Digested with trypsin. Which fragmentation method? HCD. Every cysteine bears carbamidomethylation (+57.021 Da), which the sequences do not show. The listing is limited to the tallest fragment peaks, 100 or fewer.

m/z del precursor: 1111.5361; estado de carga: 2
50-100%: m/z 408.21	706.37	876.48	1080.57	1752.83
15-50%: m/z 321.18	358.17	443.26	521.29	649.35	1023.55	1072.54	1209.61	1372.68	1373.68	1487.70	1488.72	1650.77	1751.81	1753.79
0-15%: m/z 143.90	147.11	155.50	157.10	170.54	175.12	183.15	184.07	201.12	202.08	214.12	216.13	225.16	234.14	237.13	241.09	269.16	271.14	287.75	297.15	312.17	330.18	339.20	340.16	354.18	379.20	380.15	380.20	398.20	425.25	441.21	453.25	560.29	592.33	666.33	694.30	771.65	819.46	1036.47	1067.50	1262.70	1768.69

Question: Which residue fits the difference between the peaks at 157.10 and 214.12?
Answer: Gap: 57.02 | Match: glycine (G) | Residue mass: 57.02

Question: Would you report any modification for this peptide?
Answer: No, there is none to report.

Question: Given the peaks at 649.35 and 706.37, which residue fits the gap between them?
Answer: A difference of 57.02 is observed; it matches glycine (G), residue mass 57.02.

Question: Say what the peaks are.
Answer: {"y1": 147.11, "y2": 234.14, "y3": 321.18, "y4": 408.21, "y5": 521.29, "y6": 592.33, "y7": 649.35, "y8": 706.37, "y9": 819.46, "y10": 876.48, "y11": 1023.55, "y12": 1080.57, "y13": 1209.61, "y14": 1372.68, "y15": 1487.70, "y16": 1650.77, "y17": 1751.81, "b2": 157.10, "b3": 214.12, "b4": 271.14, "b5": 358.17, "y2-H2O": 216.13, "b5-H2O": 340.16, "b6-H2O": 453.25, "a5": 330.18, "GGS-H2O internal": 184.07, "SI internal": 201.12, "GGS internal": 202.08, "TYD internal": 380.15, "y14 M+1": 1373.68, "y17 M+1": 1752.83}

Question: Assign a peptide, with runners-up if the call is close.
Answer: GVGGSITYDYEGFGIGGAISSSK
Estimated confidence: 99%

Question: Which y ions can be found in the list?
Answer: y1, y2, y3, y4, y5, y6, y7, y8, y9, y10, y11, y12, y13, y14, y15, y16 and y17.

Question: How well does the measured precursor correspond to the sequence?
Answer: m/z calculated: 1111.5342. Resulting error: +1.7 ppm.